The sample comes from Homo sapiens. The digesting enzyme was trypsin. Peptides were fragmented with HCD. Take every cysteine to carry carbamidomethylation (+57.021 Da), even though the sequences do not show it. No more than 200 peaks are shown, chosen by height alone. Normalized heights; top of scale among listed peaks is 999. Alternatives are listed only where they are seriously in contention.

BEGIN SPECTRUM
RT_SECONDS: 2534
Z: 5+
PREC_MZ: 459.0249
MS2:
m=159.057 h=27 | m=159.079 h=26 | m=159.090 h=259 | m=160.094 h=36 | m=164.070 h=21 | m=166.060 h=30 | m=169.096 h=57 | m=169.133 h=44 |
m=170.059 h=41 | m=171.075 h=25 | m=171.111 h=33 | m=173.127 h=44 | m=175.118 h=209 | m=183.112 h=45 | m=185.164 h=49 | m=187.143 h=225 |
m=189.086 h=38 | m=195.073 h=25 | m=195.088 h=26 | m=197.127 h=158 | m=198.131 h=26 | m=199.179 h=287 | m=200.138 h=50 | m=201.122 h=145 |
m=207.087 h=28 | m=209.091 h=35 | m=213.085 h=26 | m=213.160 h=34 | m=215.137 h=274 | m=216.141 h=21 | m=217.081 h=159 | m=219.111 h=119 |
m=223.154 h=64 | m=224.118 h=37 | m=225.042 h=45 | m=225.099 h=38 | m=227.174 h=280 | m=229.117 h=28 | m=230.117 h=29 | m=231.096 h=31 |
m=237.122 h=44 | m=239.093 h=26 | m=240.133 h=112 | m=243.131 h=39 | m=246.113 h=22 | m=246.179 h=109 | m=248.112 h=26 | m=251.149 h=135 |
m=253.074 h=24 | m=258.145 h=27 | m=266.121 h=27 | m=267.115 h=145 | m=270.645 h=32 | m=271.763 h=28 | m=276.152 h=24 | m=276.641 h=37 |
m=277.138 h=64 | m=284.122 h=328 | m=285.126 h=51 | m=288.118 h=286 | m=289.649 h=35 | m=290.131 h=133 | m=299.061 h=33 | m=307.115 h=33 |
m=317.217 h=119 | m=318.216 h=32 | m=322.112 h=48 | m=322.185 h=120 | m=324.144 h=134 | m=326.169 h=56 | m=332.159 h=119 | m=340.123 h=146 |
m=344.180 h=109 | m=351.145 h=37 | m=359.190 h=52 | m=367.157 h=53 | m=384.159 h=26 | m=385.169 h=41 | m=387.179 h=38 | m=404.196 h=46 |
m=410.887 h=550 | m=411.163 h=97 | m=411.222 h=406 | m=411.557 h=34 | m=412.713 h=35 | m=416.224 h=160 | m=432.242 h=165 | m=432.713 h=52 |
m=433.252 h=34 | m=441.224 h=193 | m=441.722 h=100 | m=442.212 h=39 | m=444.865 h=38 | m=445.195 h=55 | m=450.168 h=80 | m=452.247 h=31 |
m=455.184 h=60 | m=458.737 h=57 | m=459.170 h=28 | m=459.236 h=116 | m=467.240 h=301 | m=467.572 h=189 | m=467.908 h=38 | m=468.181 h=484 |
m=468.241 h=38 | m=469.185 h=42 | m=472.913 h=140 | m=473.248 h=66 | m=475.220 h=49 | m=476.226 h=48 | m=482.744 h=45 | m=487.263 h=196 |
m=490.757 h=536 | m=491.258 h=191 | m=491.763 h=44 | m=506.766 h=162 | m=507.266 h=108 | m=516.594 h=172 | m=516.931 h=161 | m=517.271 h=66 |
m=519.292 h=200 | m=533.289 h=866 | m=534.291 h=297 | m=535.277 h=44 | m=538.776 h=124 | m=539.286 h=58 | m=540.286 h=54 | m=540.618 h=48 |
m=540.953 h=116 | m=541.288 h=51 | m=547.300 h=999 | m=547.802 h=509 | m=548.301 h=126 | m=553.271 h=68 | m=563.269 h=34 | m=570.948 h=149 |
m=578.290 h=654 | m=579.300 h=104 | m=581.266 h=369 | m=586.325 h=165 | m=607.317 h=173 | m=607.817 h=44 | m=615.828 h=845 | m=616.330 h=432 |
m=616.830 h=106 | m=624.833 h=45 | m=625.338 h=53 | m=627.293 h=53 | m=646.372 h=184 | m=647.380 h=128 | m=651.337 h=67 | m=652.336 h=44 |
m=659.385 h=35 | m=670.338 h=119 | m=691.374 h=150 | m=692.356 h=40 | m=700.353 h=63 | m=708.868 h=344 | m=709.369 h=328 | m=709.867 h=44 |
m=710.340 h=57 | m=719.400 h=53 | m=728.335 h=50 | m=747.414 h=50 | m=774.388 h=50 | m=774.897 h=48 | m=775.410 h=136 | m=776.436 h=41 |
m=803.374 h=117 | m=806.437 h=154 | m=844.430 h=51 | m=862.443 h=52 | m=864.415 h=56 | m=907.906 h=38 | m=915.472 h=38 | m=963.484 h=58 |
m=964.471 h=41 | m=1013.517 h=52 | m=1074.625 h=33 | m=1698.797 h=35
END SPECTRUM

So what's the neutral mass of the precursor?
2290.088 Da, which is the difference m/z − 1.00728 multiplied by 5.

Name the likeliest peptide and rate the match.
{"DSHAGLYMWHLVGHQRNNR": "99%"}

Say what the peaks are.
159.090: immonium W
160.094: immonium W isotope
171.111: int GL
175.118: y1+
185.164: int LV-CO
195.088: int GH
207.087: int SH-H2O
213.160: int LV
223.154: int HL-CO
225.099: int SH
251.149: int HL
266.121: int HQ
322.112: b3-H2O+
324.144: int WH
340.123: b3+
344.180: y5++
404.196: y6-NH3++
410.887: y10+++
411.163: b4+
411.222: y10+++ isotope
411.557: y10+++ 2nd isotope
412.713: y6++
432.713: y7-NH3++
441.224: y7++
441.722: y7++ isotope
450.168: b5-H2O+
455.184: int MWH
468.181: b5+
469.185: b5+ isotope
472.913: y11+++
473.248: y11+++ isotope
490.757: y8++
491.258: y8++ isotope
491.763: y8++ 2nd isotope
516.594: y12+++
516.931: y12+++ isotope
547.300: y9++
547.802: y9++ isotope
548.301: y9++ 2nd isotope
553.271: a6+
570.948: y13+++
581.266: b6+
607.317: y10-NH3++
607.817: y10-NH3++ isotope
615.828: y10++
616.330: y10++ isotope
616.830: y10++ 2nd isotope
670.338: y5-NH3+
700.353: y11-NH3++
708.868: y11++
709.369: y11++ isotope
709.867: y11++ 2nd isotope
774.388: y12++
864.415: y7-NH3+
963.484: y8-NH3+

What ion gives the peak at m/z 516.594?
The peak at m/z 516.594 comes from y12+++, that is, the last 12 residues (MWHLVGHQRNNR), charge 3+.